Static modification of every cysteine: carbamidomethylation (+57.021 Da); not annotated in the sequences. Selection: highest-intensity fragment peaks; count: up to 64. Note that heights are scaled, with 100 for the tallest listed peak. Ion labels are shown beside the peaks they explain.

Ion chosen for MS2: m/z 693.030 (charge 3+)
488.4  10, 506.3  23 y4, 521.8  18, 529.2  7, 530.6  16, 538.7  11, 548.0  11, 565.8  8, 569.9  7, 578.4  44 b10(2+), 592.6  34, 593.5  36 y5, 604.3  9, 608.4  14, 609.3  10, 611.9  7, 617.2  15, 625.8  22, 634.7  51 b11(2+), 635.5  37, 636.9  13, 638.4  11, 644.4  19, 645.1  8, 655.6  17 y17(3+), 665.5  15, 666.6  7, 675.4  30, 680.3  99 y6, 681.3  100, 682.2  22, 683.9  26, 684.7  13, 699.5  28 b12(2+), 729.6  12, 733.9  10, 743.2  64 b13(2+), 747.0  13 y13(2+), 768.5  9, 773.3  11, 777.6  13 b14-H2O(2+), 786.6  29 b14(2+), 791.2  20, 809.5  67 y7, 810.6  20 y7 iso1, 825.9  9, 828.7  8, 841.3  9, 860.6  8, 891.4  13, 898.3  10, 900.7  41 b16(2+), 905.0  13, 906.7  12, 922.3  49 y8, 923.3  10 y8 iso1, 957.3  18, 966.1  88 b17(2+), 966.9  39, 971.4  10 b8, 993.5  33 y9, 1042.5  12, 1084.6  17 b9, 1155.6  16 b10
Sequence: LTELQEKEIALESSEVMK - 99%
Molecular formula: C89H153N21O33S | Calculated monoisotopic mass: 2076.0660 Da | Share of listed intensity explained: 52%

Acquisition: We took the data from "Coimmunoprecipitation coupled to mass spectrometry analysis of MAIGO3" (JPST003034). Sample origin: Arabidopsis thaliana. The peptides come from proteins digested with trypsin. The mass spectrometer was LTQ Orbitrap. Fragment m/z values are accurate only to about 0.5.